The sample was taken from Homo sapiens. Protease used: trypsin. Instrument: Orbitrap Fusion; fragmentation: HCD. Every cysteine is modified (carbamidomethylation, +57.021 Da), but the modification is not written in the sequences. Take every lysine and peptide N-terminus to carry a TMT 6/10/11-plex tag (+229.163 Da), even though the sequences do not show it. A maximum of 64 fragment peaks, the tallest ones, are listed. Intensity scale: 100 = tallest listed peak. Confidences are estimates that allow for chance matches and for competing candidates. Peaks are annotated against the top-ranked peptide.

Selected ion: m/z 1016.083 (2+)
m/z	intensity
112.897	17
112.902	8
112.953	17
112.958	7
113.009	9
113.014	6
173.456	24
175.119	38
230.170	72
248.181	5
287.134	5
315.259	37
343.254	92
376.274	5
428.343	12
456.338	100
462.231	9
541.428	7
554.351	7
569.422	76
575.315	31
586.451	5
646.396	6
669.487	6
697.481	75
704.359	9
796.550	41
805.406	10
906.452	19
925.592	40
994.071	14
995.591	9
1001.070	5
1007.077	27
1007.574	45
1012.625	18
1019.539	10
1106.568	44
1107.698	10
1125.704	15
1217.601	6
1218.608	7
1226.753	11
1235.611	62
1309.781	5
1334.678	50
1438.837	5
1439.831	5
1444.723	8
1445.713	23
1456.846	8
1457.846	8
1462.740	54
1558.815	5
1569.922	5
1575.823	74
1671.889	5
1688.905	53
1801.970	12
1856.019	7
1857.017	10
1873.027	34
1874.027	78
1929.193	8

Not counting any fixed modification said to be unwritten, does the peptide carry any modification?
The answer is no.

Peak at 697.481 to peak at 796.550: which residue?
For a gap of 99.069, the match is valine (V), with residue mass 99.068.

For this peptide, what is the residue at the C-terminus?
R, arginine.

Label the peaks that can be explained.
456.34,b2
343.25,b1
569.42,b3
697.48,b4
1575.82,y14
230.17,whole tag
1235.61,y11
1462.74,y13
1688.91,y15
1334.68,y12
1007.57,p-NH3++
1106.57,y10
796.55,b5
925.59,b6
175.12,y1
315.26,a1
575.32,y5
1007.08,p-H2O++
1445.71,y13-NH3
906.45,y8
1012.63,b7
1125.70,b8
428.34,a2
1226.75,b9
1019.54,y9
1107.70,b8-H2O
805.41,y7
462.23,y4
995.59,b7-NH3
704.36,y6
1444.72,y13-H2O
1457.85,b11 M+1
1456.85,b11
541.43,a3
1218.61,y11-H2O M+1
669.49,a4
1217.60,y11-H2O
1439.83,b11-NH3
1438.84,b11-H2O
1671.89,y15-NH3
287.13,y2-NH3
1309.78,b10-H2O
1569.92,b12

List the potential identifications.
- LLLQVESLTTELSAER - secure, 99%

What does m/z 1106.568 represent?
At m/z 1106.568: y10, corresponding to the last 10 residues (SLTTELSAER), charge 1+.

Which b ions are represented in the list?
b1, b2, b3, b4, b5, b6, b7, b8, b9, b11 and b12.